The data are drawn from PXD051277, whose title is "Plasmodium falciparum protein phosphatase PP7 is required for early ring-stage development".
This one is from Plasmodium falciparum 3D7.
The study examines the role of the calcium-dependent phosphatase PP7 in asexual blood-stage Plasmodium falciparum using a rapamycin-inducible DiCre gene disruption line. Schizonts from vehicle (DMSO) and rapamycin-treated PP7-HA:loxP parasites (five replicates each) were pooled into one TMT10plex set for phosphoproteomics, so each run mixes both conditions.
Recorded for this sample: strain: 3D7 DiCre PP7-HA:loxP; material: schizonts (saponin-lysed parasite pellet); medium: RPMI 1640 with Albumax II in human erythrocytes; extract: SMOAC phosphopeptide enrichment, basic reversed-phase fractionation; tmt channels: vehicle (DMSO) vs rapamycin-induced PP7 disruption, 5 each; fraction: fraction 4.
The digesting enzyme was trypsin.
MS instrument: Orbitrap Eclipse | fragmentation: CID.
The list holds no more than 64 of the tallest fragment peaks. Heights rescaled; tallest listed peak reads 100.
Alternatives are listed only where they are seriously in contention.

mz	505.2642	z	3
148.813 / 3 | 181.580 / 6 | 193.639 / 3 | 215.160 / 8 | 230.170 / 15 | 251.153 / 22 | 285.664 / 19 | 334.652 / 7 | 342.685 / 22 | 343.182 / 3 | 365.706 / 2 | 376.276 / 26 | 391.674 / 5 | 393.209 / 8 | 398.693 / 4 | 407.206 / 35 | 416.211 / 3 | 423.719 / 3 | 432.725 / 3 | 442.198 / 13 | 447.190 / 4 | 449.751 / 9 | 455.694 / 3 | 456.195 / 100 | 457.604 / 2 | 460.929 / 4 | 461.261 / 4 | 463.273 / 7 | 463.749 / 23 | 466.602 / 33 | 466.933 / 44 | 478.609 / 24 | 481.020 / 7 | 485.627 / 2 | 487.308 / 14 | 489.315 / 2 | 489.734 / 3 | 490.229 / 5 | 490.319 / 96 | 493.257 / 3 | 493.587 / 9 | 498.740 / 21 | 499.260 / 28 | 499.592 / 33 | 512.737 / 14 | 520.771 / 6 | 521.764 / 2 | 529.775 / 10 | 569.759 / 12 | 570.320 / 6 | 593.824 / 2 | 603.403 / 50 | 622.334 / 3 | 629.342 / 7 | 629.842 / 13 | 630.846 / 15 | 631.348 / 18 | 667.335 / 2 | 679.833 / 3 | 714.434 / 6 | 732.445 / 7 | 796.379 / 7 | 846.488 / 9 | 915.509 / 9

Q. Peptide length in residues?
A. 8 residues in total.

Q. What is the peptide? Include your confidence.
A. (+229.16)-RDS(+79.97)NEINK(+229.16)
Probability correct: 99%

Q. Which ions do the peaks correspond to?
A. [(456.195, "b5^2"), (490.319, "y2"), (603.403, "y3"), (407.206, "b5-H3PO4^2"), (499.592, "p-NH3^3"), (499.260, "p-H2O^3"), (376.276, "y1"), (463.749, "b6-H3PO4^2"), (251.153, "b2^2"), (342.685, "b4-H3PO4^2"), (285.664, "b3-H3PO4^2"), (230.170, "whole tag"), (512.737, "b6^2"), (569.759, "b7^2"), (846.488, "y5"), (915.509, "y6-H3PO4"), (732.445, "y4"), (334.652, "b3^2"), (520.771, "b7-H3PO4^2"), (714.434, "y4-H2O"), (570.320, "b3-H3PO4"), (391.674, "b4^2"), (447.190, "b5-H2O^2"), (193.639, "b1^2")]

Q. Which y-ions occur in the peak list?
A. y1, y2, y3, y4 and y5.

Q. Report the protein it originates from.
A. diphosphoinositol-pentakisphosphate 1-kinase (PF3D7_1430300, Q8ILG1), residues 1237 to 1244.

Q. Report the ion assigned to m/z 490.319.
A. m/z 490.319 corresponds to y2, i.e. the last 2 residues (NK), charge 1+.

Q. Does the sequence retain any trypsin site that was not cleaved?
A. 1: after R1.